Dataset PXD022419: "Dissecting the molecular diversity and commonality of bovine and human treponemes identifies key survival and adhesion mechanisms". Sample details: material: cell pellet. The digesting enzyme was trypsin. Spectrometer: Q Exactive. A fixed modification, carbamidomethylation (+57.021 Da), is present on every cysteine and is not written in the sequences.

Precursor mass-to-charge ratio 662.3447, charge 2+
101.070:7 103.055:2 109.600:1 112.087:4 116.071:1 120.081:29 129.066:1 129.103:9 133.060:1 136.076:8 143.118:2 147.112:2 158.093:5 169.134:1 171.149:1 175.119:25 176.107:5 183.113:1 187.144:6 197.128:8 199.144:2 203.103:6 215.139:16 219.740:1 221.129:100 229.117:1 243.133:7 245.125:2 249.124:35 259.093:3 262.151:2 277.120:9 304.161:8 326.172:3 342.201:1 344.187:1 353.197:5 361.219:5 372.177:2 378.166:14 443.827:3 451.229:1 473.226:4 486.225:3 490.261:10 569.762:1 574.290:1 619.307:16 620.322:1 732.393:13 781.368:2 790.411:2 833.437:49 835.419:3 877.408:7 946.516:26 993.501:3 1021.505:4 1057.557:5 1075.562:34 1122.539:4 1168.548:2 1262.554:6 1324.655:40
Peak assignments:
* 175.119 = y1
* 262.151 = y2
* 361.219 = y3
* 490.261 = y4
* 619.307 = y5
* 732.393 = y6
* 833.437 = y7
* 946.516 = y8
* 1075.562 = y9
* 249.124 = b2
* 378.166 = b3
* 158.093 = y1-NH3
* 245.125 = y2-NH3
* 1057.557 = y9-H2O
* 574.290 = b5-H2O
* 221.129 = a2
* 187.144 = int. IT-CO
* 197.128 = int. IT-H2O
* 215.139 = int. IT
* 229.117 = int. EV
* 243.133 = int. EI
* 259.093 = int. EE
* 277.120 = int. FE
* 372.177 = int. IEE
* 473.226 = int. TIEE
* 112.087 = imm(R-NH3)
* 120.081 = imm(F)
Hits:
* TFEITIEEVSR (0.99)
Mods: none
Monoisotopic mass: 1322.6718 Da
Error: +2.3 ppm
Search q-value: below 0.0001
Protein match: Crp/Fnr family transcriptional regulator (FUT82_12825, A0A0B7H1V2)
Observed mass: 1322.675 Da
Residues whose order the peaks leave open: T1-F2